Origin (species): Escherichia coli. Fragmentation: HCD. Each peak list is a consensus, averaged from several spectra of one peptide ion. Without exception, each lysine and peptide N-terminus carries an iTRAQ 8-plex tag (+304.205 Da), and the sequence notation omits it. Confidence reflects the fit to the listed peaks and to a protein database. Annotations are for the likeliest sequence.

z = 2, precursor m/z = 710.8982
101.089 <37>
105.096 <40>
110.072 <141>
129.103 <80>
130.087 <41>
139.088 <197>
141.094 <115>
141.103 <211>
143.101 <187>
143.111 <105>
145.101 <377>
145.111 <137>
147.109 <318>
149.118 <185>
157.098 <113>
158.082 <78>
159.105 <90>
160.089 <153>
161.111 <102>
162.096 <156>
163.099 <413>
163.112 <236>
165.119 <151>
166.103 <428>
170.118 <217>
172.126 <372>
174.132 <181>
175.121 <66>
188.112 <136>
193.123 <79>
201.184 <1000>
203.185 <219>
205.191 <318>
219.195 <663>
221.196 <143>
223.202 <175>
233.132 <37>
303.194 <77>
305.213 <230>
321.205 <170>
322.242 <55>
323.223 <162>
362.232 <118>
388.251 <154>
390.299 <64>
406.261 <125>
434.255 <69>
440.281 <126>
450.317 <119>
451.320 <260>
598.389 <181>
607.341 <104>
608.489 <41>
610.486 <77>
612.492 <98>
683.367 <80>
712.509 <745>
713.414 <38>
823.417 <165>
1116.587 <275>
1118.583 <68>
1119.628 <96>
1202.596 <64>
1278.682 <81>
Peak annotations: y1 at 451.320; intact tag at 305.213; y2 at 598.389; b5 at 823.417; b1 at 406.261; b3 at 607.341; y3 at 713.414
Putative peptide: TSNTDFK
Confidence: good, 90%
Modified residues: only the fixed ones
Theoretical neutral mass: 1419.7819 Da
Intensity explained: 10%
From protein: Uncharacterized electron transport protein YkgF (ykgF, P77536)
Position in protein: 5-11
Protein's organism: Escherichia coli